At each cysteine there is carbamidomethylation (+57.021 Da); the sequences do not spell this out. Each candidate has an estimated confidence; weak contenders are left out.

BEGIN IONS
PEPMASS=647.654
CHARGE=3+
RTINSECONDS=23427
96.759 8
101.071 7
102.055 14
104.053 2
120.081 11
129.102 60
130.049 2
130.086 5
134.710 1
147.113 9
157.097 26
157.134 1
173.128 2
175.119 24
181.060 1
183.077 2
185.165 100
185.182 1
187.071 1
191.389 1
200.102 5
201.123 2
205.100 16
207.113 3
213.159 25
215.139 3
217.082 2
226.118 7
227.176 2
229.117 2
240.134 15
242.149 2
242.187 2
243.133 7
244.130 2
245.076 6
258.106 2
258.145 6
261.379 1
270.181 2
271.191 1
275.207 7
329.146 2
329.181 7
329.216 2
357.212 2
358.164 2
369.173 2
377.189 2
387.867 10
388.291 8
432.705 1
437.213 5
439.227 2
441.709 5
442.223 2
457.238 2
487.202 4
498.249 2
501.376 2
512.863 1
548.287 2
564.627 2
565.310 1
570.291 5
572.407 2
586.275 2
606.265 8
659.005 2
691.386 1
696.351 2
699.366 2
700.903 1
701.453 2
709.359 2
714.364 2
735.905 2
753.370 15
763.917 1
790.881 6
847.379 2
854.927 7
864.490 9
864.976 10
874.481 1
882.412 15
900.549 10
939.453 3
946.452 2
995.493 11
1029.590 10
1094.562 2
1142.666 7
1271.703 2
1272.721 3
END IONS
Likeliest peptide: TMKDELEVIEGMKFDR (confident, 99%)
PTMs: none | Chemical formula: C83H137N21O28S2 | Theoretical neutral mass: 1939.9383 Da | Intensity explained: 26% | From protein: Heat shock protein 60 (TRIADDRAFT_54071, B3RR11) | Position in protein: 207-222 | Observed mass: 1939.940 Da
Annotated peaks:
175.119  y1
205.100  a2
753.370  y6
882.412  y7
102.055  imm. E
120.081  imm. F
995.493  y8
854.927  y14^2
790.881  y13^2
441.709  y7^2
570.291  y14^3
437.213  y3
487.202  DELE internal
847.379  b7
377.189  y6^2
498.249  y8^2
1094.562  y9
548.287  y4-NH3
946.452  b8
696.351  y5
586.275  b10-NH3^2
104.053  imm. M
565.310  y4
432.705  y7-H2O^2
Apparently also in the isolation window: LVGSLAQEIEAQEAILKK, 3+, precursor 647.37. Ions: y1 147.113, b2 213.159, b3 270.181, y2 275.207, b4 357.212, y3 388.291, y4 501.376, y5 572.407, y6 701.453, y8 900.549, y9 1029.590

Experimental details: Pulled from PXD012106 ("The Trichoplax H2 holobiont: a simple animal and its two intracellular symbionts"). The sample under study is from Trichoplax sp. H2. Sample conditions: material: whole animals. Digest: trypsin. Spectra were acquired by HCD fragmentation; the instrument was Q Exactive.